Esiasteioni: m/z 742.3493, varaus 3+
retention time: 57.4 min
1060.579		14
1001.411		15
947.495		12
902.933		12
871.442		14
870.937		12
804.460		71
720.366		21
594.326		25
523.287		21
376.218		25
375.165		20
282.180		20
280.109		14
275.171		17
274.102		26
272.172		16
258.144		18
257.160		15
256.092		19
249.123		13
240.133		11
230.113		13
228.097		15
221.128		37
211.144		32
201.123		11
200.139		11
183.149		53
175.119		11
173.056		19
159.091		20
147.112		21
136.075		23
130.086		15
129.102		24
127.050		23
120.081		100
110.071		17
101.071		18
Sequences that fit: {"GDTFSC(cam)M(ox)VGHEALPLAFTQK": "90%"}
Mods: carbamidomethylation on C6 and oxidation on M7 | Chemical formula: C97H149N25O31S2 | Precursor mass error: -1.4 ppm | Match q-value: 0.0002 | Protein: Immunoglobulin heavy constant alpha 1 (IGHA1, P01876) | Taxon: Homo sapiens | Neutral mass: 2224.026 Da
Ion assignments: y1 147.112 | y2 275.171 | y3 376.218 | y4 523.287 | y5 594.326 | y7 804.460 | y16++ 902.933 | b2 173.056 | b3 274.102 | y1-H2O 129.102 | y1-NH3 130.086 | y2-H2O 257.160 | y2-NH3 258.144 | y16-CH4SO++ 870.937 | b3-H2O 256.092 | internal-LP-CO 183.149 | internal-LP 211.144 | internal-TF-CO 221.128 | internal-TQ 230.113 | internal-TF 249.123 | internal-ALP 282.180 | imm. Q 101.071 | imm. H 110.071 | imm. F 120.081 | y16-CH4SO++ iso1 871.442

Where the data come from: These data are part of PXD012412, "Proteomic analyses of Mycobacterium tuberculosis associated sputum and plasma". Species in the dataset: Mycobacterium tuberculosis and Homo sapiens. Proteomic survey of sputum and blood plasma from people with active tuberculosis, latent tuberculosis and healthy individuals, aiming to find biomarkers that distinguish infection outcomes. Sample conditions: extract: FASP tryptic digest. Cleavage enzyme: trypsin. Instrument = Q Exactive; fragmentation = HCD.